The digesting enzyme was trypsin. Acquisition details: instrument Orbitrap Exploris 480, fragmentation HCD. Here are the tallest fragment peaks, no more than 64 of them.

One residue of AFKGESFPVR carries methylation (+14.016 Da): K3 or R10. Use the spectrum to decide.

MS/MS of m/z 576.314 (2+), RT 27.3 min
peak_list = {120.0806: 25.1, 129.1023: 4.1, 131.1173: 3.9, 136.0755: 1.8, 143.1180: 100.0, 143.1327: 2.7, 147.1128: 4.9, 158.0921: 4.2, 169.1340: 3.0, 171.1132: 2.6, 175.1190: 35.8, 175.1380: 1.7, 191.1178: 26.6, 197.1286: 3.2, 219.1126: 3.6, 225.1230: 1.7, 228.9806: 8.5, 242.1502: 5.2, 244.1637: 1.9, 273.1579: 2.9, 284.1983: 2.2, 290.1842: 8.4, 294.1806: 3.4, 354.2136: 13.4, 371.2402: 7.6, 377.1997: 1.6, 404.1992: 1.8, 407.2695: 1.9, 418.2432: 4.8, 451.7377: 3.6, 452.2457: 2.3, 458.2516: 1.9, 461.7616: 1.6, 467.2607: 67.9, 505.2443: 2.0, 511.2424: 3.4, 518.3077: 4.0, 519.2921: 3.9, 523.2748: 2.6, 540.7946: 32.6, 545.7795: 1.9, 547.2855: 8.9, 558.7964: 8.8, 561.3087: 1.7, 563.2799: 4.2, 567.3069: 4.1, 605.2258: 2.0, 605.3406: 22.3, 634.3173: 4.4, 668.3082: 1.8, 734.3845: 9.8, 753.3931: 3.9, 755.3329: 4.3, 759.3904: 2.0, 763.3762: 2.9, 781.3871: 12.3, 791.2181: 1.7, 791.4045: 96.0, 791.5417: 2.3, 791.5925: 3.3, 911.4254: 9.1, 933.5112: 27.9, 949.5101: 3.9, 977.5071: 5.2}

Modified at K3: AFK(+14.02)GESFPVR. K3 accounts for y1 at 175.1190, y5 at 605.3406 and y7 at 791.4045, which R10 cannot do.

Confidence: highly likely
Explained peaks:
y7	791.4045
y8^2+	467.2607
y1	175.1190
y9^2+	540.7946
y8	933.5112
a2	191.1178
Imm-F	120.0806
y5	605.3406
y3-17	354.2136
b7	781.3871
y6	734.3845
b5	547.2855
int(FK(+14.02))	290.1842
y3	371.2402
b9	977.5071
b4	418.2432
b6	634.3173
y1-17	158.0921
p-18^2+	567.3069
y4	518.3077
a5	519.2921
a9	949.5101
a7	753.3931
b2	219.1126
int(PV)	197.1286
int(PV-28)	169.1340
b7-18	763.3762
y8-18^2+	458.2516